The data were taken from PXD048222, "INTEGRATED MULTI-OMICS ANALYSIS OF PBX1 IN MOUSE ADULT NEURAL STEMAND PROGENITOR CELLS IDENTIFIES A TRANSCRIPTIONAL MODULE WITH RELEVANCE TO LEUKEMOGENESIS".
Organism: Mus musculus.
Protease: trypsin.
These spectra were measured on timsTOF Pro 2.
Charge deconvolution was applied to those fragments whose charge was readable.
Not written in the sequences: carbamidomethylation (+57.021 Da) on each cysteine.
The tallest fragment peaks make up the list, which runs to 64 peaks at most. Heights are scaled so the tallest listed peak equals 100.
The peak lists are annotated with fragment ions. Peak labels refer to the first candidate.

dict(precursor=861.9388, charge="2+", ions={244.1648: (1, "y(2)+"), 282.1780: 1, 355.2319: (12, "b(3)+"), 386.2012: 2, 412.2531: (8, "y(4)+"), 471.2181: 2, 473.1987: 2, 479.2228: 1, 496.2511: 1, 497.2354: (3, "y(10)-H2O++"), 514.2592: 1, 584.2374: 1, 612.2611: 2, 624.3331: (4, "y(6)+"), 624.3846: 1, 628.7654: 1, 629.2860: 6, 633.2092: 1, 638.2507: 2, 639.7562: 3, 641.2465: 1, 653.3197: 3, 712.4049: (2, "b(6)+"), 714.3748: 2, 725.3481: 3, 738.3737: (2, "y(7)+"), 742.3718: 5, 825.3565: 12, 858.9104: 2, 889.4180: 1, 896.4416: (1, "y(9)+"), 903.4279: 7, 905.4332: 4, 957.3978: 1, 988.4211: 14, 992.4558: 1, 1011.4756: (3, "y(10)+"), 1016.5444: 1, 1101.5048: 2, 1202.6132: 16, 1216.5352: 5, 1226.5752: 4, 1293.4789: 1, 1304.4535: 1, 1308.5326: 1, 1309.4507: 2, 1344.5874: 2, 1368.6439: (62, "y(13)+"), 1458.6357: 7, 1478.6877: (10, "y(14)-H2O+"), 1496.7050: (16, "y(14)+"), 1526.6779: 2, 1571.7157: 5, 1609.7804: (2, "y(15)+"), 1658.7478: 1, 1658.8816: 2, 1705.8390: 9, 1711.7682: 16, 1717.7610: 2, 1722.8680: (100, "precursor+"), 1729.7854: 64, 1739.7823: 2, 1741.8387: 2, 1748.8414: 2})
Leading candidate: ILQPM[Oxidation]LDASNPDPAPK
Chance of being right: 99%
Formula: C75H123N19O25S
Calculated mass: 1721.8658 Da
Protein's organism: Mus musculus
Neutral mass: 1721.863 Da